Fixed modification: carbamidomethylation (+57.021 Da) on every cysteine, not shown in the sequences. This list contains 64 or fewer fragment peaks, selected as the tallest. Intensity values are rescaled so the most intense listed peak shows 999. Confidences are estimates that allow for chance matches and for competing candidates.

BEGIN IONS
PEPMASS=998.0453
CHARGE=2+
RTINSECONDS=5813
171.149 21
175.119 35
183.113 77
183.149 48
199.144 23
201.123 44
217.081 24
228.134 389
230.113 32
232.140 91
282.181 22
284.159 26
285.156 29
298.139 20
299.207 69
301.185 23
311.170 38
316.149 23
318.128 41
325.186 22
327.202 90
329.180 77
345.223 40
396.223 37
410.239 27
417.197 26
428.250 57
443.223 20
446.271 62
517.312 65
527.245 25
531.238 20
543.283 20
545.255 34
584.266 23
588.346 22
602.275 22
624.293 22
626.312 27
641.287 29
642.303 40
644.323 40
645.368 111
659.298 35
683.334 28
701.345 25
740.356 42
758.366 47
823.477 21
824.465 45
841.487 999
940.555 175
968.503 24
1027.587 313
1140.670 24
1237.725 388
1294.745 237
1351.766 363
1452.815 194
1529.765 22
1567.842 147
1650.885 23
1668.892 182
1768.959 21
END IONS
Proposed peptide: GAVVTDTGGPISVPVGAATLGR
Probability: 99%
Molecular formula: C86H147N25O29; Calculated mass: 1994.0797 Da; Mass error: -1.8 ppm; Precursor neutral mass: 1994.076 Da
Assignments: 175.12 [y(1)], 232.14 [y(2)], 345.22 [y(3)], 446.27 [y(4)], 517.31 [y(5)], 588.35 [y(6)], 645.37 [y(7)], 841.49 [y(9)], 940.56 [y(10)], 1027.59 [y(11)], 1140.67 [y(12)], 1237.73 [y(13)], 1294.75 [y(14)], 1351.77 [y(15)], 1452.82 [y(16)], 1567.84 [y(17)], 1668.89 [y(18)], 228.13 [b(3)], 327.20 [b(4)], 428.25 [b(5)], 644.32 [b(7)], 701.35 [b(8)], 758.37 [b(9)], 968.50 [b(11)], 823.48 [y(9)-H2O], 824.47 [y(9)-NH3], 410.24 [b(5)-H2O], 626.31 [b(7)-H2O], 683.33 [b(8)-H2O], 740.36 [b(9)-H2O], 299.21 [a(4)], 171.15 [int(VV-CO)], 183.11 [int(VT-H2O)], 199.14 [int(VV)], 201.12 [int(VT)], 217.08 [int(TD)], 284.16 [int(SVP)], 298.14 [int(VTD-H2O)], 316.15 [int(VTD)], 318.13 [int(TDT)], 325.19 [int(GGPI)], 396.22 [int(PVGAA)], 417.20 [int(VTDT)]

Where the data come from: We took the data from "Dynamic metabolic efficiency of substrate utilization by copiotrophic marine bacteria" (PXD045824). Species in the dataset: Alteromonas macleodii and Ruegeria pomeroyi DSS-3. Conditions of this sample: strain: DSS-3; material: cells; medium: acetate. Protease: trypsin. Measured on Orbitrap Fusion.